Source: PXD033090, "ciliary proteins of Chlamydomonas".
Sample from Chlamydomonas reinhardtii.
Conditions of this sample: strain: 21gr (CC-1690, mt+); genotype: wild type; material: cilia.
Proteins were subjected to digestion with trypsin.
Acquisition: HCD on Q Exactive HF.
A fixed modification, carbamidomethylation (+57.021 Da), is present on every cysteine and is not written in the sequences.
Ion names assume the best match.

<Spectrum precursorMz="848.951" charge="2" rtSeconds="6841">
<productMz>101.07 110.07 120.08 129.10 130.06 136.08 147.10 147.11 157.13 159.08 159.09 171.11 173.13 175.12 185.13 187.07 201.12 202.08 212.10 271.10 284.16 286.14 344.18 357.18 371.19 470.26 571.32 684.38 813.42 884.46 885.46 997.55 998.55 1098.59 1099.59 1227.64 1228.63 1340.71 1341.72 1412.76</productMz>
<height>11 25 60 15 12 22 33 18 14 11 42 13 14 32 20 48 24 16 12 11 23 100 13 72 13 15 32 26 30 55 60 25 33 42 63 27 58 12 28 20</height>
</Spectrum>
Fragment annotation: 175.12 = y1 +R, 684.38 = y6, 997.55 = y9 +LAE, 1098.59 = y10 +T, 1227.64 = y11 +E, 1340.71 = y12 +L, 187.07 = b2 +DA, 286.14 = b3 +V, 357.18 = b4 +A, 470.26 = b5 +L, 159.08 = a2, 157.13 = int(AL-28), 171.11 = int(AV), 185.13 = int(AL), 344.18 = int(LET), 110.07 = immonium H
Shortlist:
  DAVALETLAETATHVR (99%)
Matched intensity: 41%
Cleavages seen: 8 of 15
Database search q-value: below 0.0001
Organism: Chlamydomonas reinhardtii
Neutral mass: 1695.887 Da
Order taken from the database: D1-A2, L8-E10, T11-V15